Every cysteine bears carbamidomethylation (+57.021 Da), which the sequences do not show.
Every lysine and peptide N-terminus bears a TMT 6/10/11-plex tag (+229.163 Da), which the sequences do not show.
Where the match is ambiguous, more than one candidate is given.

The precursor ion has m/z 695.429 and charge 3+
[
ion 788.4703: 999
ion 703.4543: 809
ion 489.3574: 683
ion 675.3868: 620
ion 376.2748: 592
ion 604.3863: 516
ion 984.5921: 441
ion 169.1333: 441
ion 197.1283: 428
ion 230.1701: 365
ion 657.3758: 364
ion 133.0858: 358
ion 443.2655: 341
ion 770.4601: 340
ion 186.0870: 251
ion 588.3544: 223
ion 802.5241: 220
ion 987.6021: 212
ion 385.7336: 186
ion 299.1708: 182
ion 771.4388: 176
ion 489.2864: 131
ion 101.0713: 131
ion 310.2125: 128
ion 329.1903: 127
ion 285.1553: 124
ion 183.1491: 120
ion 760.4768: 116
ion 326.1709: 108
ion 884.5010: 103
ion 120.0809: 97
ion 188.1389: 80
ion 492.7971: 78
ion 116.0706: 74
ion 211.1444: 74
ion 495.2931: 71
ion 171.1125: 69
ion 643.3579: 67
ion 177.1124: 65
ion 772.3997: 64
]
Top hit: TASVSLPVIGQVVDLK [99%]
Elemental formula: C89[13C]8H168N20[15N]2O27
Bonds covered: 11 of 15
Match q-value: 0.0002
Marked peaks: 788.47 [b6], 703.45 [y4], 489.36 [y2], 675.39 [b5], 376.27 [y1], 604.39 [y3], 984.59 [b8], 169.13 [int(PV-CO)], 197.13 [int(PV)], 230.17 [whole tag], 657.38 [b5-H2O], 770.46 [b6-H2O], 186.09 [int(GQ)], 588.35 [b4], 802.52 [y5], 987.60 [y7], 299.17 [int(IGQ)], 489.29 [b3], 101.07 [imm(Q)], 310.21 [int(LPV)], 285.16 [int(GQV)], 183.15 [int(LP-CO)], 760.48 [a6], 211.14 [int(LP)], 495.29 [int(PVIGQ)], 171.11 [int(IG)]

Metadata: Sample origin: Equus caballus. Sample details: material: saliva; mixed conditions: acute abdominal disease and healthy horses with pooled internal standard. The sample was digested using trypsin. The mass spectrometer was Q Exactive Plus.